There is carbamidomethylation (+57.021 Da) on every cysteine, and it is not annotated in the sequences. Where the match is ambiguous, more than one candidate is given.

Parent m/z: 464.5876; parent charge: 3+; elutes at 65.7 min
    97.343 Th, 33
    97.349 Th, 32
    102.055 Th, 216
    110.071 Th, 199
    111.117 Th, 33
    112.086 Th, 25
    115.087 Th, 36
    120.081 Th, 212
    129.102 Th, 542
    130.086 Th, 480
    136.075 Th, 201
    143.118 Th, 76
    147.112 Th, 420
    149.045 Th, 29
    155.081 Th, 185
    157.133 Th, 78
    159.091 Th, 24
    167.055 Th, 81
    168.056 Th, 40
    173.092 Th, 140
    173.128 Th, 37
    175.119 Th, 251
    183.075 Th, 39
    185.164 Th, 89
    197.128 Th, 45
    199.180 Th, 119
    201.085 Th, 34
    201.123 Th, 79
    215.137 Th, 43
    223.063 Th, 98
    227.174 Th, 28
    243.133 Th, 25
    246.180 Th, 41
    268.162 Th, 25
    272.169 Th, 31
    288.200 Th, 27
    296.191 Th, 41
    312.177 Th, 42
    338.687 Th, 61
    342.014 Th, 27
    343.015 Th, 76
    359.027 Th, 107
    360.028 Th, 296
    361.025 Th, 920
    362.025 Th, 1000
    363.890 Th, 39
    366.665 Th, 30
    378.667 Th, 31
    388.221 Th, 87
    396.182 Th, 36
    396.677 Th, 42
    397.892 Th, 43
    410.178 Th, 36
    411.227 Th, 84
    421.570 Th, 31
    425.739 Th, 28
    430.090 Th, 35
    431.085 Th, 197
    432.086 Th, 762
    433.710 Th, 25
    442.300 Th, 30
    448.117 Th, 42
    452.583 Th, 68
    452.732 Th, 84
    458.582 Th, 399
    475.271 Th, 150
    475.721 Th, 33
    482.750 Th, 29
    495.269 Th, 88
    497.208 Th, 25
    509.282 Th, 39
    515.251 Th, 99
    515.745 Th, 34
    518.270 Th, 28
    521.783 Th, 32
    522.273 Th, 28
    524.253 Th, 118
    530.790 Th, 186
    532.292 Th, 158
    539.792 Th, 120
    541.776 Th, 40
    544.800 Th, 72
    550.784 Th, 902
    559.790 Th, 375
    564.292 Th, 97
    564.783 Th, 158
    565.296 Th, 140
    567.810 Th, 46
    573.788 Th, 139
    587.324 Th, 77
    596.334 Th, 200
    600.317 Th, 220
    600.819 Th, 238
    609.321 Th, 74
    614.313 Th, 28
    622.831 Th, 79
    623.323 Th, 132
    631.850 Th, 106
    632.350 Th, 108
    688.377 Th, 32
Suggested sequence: no confident match

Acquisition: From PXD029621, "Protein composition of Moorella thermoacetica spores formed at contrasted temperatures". Sampled organism(s): Moorella thermoacetica ATCC 39073. Recorded for this sample: strain: ATCC 39073; material: spores; treatment: sporulation at 55 °C; medium: meat liver agar; extract: total spore protein extract. Peptides were generated by digestion with trypsin. The fragmentation method was HCD, and the measurements were made on Exactive Plus.